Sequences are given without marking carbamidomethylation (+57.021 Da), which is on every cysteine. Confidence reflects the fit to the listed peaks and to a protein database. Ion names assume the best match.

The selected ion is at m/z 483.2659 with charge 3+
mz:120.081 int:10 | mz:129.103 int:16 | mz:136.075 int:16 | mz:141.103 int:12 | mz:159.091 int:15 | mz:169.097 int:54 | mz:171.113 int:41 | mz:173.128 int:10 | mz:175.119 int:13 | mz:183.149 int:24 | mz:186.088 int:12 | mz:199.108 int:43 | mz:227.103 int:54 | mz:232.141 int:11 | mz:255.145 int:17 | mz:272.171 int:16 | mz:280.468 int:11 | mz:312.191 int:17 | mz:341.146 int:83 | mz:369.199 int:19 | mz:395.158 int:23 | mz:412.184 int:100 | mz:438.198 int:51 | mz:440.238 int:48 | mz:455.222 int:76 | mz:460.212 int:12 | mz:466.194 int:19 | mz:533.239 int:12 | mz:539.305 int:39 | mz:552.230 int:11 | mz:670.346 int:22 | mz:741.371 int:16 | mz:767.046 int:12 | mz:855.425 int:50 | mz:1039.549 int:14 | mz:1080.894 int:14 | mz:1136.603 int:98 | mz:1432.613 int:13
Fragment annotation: 1136.603: y11+ | 855.425: y8+ | 440.238: y4+ | 199.108: b2+ | 171.113: a2+ | 539.305: y5+ | 670.346: y6+ | 369.199: y3+ | 312.191: b3+ | 1039.549: y10+ | 175.119: y1+ | 232.141: y2+
Candidate: TPLPALNAMVAHGR (0.99)
PTMs: none
Molecular formula: C63H106N20O17S
Calculated mass: 1446.7766 Da
Error: -0.5 ppm
Protein match: Transient receptor potential cation channel subfamily A member 1 isoform X1 (LOC113508425, A0A7E5X4C3)
Location: 732-745
Measured neutral mass: 1446.776 Da
Residues whose order the peaks leave open: T1-P2, A5-L6, N7-A8

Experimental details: The study's record names Spodoptera frugiperda and Trichoplusia ni. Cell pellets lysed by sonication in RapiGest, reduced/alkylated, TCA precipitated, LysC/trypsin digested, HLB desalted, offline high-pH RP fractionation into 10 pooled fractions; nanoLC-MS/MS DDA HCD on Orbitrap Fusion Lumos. Sample conditions: strain: High Five; material: cells; extract: tryptic peptides, high pH reversed-phase prefractionated; method: MaxQuant Andromeda peak list, HCD FTMS. Protein cleavage by trypsin. Fragment peaks have been charge-reduced to 1+ wherever their charge could be determined.